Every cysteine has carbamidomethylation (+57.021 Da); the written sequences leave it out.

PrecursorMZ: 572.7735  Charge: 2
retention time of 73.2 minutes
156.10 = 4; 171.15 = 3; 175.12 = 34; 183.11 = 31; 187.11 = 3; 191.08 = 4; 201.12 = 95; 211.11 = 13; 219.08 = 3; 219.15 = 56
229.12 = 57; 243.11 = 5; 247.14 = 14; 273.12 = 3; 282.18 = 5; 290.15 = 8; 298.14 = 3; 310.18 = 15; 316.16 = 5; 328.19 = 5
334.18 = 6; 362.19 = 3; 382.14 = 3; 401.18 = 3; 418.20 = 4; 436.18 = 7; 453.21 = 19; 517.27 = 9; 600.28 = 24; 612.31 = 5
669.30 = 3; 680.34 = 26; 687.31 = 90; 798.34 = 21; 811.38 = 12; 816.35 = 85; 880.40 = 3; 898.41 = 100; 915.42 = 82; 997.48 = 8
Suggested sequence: FVSMYVNER - 0.90
Calculated mass: 1143.5383 Da | Precursor mass error: -5.1 ppm | Matched intensity: 32% | Neutral mass: 1143.532 Da
Fragment assignments: [(175.12, "y1"), (219.15, "a2"), (247.14, "b2"), (334.18, "b3"), (382.14, "internal SMY"), (401.18, "y3-NH3"), (418.20, "y3"), (517.27, "y4"), (680.34, "y5"), (811.38, "y6"), (880.40, "y7-H2O"), (898.41, "y7"), (997.48, "y8")]
Likely also present: EVVESFYDR (2+), giving b2 229.12, y2 290.15, b3 328.19, y3 453.21, y4 600.28, y5 687.31, y6 816.35, y7 915.42

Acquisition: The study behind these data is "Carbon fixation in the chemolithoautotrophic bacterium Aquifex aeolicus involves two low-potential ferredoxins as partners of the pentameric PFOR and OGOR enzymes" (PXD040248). The sample was prepared from Aquifex aeolicus. Experimental condition: strain: VF5; material: cells; medium: SME mineral medium with thiosulfate under H2/CO2; time: late exponential phase; extract: total protein extract (5% SDS), S-Trap digestion. Protease: trypsin. Mass spectrometer: Q Exactive. Fragmentation method: HCD.